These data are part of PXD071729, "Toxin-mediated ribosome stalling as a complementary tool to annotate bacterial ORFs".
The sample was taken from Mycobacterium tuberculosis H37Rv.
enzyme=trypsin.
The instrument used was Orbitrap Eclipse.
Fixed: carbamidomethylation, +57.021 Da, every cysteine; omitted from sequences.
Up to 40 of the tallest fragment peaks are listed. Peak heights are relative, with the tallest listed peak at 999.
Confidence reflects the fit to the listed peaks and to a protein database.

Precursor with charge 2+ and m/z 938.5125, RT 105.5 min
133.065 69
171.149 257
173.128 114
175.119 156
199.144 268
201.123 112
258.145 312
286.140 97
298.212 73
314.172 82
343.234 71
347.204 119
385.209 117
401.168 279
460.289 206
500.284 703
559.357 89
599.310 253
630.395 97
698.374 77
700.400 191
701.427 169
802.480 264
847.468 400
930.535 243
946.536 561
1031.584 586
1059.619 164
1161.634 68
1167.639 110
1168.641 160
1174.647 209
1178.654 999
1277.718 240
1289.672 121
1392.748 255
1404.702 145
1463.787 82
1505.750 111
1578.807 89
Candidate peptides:
1. VVVDADVFTQTAAVLATR (99%)
Mods: none; Molecular formula: C83H138N22O27; Matched intensity: 59%; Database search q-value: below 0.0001; Protein: Probable glycine dehydrogenase (decarboxylating) (gcvP, P9WN53); Protein's organism: Mycobacterium tuberculosis; Neutral mass: 1875.010 Da
Peak annotations: 175.119 y1 | 347.204 y3 | 460.289 y4 | 559.357 y5 | 630.395 y6 | 701.427 y7 | 802.480 y8 | 930.535 y9 | 1031.584 y10 | 1178.654 y11 | 1277.718 y12 | 1392.748 y13 | 1463.787 y14 | 1578.807 y15 | 199.144 b2 | 298.212 b3 | 599.310 b6 | 698.374 b7 | 1161.634 y11-NH3 | 171.149 a2 | 286.140 VDA internal | 314.172 VVD internal | 385.209 VVDA internal | 401.168 VDAD internal